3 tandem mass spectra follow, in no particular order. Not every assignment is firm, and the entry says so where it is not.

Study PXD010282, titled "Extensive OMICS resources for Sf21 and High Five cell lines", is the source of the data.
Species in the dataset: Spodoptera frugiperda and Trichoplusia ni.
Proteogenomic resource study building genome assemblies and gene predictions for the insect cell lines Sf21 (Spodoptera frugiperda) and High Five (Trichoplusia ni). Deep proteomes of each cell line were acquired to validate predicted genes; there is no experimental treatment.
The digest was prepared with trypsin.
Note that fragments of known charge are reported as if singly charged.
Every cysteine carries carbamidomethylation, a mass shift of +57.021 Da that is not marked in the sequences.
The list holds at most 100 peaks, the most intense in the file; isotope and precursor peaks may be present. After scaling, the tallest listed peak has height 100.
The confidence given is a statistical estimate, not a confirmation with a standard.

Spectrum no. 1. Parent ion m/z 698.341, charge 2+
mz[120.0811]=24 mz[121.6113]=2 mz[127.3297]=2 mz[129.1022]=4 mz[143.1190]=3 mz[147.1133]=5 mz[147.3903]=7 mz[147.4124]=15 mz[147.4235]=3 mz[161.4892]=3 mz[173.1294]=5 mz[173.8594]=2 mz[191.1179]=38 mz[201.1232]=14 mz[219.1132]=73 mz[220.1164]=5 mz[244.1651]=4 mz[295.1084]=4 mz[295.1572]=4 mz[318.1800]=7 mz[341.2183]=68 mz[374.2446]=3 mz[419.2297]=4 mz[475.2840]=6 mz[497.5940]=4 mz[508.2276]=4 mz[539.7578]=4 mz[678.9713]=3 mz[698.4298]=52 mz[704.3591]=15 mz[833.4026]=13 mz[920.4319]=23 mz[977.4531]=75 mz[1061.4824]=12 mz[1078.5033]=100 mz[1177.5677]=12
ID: FAVTGSENN[+0.9840]TNIK [weak]; FAVTGSEN[+0.9840]NTNIK [very weak]
Explained peaks, taking the likeliest candidate: 147.11 y1; 374.24 y3; 475.28 y4; 704.36 y6; 833.40 y7; 920.43 y8; 977.45 y9; 1078.50 y10; 539.76 y10 2+; 1177.57 y11; 219.11 b2; 318.18 b3; 419.23 b4; 129.10 y1-H2O; 1061.48 y10-NH3; 191.12 a2; 173.13 internal VT-CO; 201.12 internal VT; 120.08 immonium F; 220.12 b2 iso1

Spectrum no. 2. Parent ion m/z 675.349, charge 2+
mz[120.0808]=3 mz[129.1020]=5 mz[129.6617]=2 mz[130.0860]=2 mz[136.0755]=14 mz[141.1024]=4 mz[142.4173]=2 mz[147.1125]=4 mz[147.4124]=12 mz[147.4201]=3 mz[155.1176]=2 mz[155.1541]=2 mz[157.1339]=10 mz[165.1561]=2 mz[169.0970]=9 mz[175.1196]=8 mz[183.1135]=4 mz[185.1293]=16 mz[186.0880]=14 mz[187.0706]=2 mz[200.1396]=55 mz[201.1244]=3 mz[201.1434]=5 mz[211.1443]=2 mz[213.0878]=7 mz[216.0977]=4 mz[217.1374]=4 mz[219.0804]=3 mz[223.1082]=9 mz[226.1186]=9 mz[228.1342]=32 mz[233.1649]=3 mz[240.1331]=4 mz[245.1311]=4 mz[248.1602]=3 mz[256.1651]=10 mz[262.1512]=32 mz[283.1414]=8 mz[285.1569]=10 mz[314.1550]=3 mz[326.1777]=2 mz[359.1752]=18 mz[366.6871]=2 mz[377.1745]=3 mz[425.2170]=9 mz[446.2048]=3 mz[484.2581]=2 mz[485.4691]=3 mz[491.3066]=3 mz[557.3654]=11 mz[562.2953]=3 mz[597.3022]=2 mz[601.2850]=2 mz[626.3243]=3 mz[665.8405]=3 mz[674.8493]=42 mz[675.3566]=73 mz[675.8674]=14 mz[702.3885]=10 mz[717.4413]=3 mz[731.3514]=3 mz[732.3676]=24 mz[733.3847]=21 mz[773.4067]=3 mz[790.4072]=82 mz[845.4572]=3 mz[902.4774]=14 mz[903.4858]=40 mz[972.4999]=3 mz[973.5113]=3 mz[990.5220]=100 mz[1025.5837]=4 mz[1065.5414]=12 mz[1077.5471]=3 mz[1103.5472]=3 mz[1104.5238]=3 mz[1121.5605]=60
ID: NLMSLGGSVIDSR at M+1 [very strong]
Mods: none | Molecular formula: C55H97N17O20S
Explained peaks: 175.12 y1; 262.15 y2; 377.17 y3; 733.38 y7; 790.41 y8; 903.49 y9; 990.52 y10; 1121.56 y11; 228.13 b2; 359.18 b3; 446.20 b4; 1103.55 y11-H2O; 1104.52 y11-NH3; 200.14 a2; 665.84 prec-H2O 2+; 674.85 prec 2+; 183.11 internal SL-H2O; 201.12 internal SL; 217.14 internal LM-CO; 219.08 internal MS; 245.13 internal LM; 201.14 a2 iso1; 675.36 prec 2+ iso1

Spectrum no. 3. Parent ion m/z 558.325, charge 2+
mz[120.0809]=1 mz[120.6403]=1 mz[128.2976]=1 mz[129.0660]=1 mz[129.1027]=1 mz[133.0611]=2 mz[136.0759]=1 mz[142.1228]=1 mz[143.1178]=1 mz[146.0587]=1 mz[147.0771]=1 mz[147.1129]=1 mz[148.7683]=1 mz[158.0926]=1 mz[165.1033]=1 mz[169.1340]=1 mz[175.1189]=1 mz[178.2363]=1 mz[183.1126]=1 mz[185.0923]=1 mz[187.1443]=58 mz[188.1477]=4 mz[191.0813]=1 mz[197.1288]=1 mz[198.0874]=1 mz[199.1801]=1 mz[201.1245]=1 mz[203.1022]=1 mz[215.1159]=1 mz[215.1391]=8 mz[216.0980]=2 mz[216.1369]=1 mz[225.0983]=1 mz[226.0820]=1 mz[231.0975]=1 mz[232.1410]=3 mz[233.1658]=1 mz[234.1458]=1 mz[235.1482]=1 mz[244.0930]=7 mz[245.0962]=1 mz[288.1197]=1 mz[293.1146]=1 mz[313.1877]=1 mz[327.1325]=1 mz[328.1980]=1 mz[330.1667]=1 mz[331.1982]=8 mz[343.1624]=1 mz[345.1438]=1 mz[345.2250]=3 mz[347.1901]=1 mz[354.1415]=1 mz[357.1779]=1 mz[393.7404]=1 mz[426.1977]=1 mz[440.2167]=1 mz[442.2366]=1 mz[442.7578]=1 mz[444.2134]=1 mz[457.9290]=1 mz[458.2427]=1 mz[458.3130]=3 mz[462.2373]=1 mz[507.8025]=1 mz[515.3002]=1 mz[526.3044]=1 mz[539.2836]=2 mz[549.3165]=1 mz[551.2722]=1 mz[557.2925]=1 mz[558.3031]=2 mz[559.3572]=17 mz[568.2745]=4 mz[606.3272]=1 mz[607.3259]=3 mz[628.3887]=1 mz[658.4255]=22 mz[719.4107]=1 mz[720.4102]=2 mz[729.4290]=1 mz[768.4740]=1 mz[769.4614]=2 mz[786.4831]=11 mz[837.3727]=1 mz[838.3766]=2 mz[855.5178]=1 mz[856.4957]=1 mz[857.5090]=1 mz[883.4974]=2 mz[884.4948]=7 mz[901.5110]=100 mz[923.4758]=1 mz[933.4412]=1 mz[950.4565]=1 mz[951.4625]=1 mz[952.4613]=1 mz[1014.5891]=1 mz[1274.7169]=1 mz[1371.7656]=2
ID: TIN[+0.9840]QVTLLGR [very strong]
Mods: deamidation on N3 | Molecular formula: C48H86N14O16
Explained peaks: 175.12 y1; 232.14 y2; 345.23 y3; 458.31 y4; 658.43 y6; 786.48 y7; 901.51 y8; 1014.59 y9; 507.80 y9 2+; 215.14 b2; 330.17 b3; 158.09 y1-NH3; 215.12 y2-NH3; 328.20 y3-NH3; 768.47 y7-H2O; 769.46 y7-NH3; 883.50 y8-H2O; 197.13 b2-H2O; 440.22 b4-H2O; 539.28 b5-H2O; 187.14 a2; 549.32 prec-H2O 2+; 183.11 internal VT-H2O; 201.12 internal VT; 216.10 internal N[+0.9840]Q-CO; 244.09 internal N[+0.9840]Q; 343.16 internal N[+0.9840]QV; 357.18 internal IN[+0.9840]Q; 188.15 a2 iso1; 245.10 internal N[+0.9840]Q iso1